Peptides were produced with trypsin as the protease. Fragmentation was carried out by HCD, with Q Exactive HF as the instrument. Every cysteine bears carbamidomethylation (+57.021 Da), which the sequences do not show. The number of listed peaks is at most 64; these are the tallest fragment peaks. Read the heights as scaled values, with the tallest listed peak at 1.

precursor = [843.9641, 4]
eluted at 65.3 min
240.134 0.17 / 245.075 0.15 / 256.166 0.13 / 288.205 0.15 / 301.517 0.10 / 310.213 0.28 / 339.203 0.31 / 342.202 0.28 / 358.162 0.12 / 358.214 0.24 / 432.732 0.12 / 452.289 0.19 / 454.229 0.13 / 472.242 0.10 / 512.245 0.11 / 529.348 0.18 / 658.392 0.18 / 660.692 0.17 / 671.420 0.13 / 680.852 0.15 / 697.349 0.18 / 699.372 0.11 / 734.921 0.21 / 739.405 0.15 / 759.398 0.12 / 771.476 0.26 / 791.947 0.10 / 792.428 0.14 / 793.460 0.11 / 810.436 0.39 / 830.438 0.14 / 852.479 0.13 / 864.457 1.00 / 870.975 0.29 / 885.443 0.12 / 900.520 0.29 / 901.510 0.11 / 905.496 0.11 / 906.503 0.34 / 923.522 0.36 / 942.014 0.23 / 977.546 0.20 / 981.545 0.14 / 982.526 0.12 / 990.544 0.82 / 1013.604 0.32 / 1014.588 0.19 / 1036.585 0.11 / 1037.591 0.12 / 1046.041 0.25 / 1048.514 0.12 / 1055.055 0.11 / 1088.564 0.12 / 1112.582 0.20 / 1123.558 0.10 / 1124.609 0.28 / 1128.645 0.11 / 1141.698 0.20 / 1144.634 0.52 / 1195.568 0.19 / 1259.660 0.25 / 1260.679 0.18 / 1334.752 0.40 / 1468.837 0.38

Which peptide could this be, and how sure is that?
ALATDPQILLLDEPAAGTNPTEKLELEQLIR [very strong, 99%]

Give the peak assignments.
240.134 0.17 [PAA internal] / 245.075 0.15 [DE internal] / 256.166 0.13 [b3] / 288.205 0.15 [y2] / 301.517 0.10 [none] / 310.213 0.28 [none] / 339.203 0.31 [b4-18] / 342.202 0.28 [LLD internal] / 358.162 0.12 [LDE internal] / 358.214 0.24 [none] / 432.732 0.12 [none] / 452.289 0.19 [PQIL internal] / 454.229 0.13 [b5-18] / 472.242 0.10 [b5] / 512.245 0.11 [PAAGTN internal] / 529.348 0.18 [y4] / 658.392 0.18 [y5] / 660.692 0.17 [y18^3+] / 671.420 0.13 [none] / 680.852 0.15 [none] / 697.349 0.18 [b7] / 699.372 0.11 [none] / 734.921 0.21 [y12^2+] / 739.405 0.15 [none] / 759.398 0.12 [none] / 771.476 0.26 [y6] / 791.947 0.10 [y13^2+] / 792.428 0.14 [b8-18] / 793.460 0.11 [none] / 810.436 0.39 [b8] / 830.438 0.14 [none] / 852.479 0.13 [none] / 864.457 1.00 [none] / 870.975 0.29 [y15^2+] / 885.443 0.12 [none] / 900.520 0.29 [y7] / 901.510 0.11 [none] / 905.496 0.11 [b9-18] / 906.503 0.34 [y16^2+] / 923.522 0.36 [b9] / 942.014 0.23 [y17^2+] / 977.546 0.20 [none] / 981.545 0.14 [y18-18^2+] / 982.526 0.12 [none] / 990.544 0.82 [y18^2+] / 1013.604 0.32 [y8] / 1014.588 0.19 [none] / 1036.585 0.11 [none] / 1037.591 0.12 [none] / 1046.041 0.25 [y19-18^2+] / 1048.514 0.12 [none] / 1055.055 0.11 [y19^2+] / 1088.564 0.12 [none] / 1112.582 0.20 [y20^2+] / 1123.558 0.10 [none] / 1124.609 0.28 [none] / 1128.645 0.11 [none] / 1141.698 0.20 [y9] / 1144.634 0.52 [none] / 1195.568 0.19 [none] / 1259.660 0.25 [none] / 1260.679 0.18 [none] / 1334.752 0.40 [none] / 1468.837 0.38 [y12]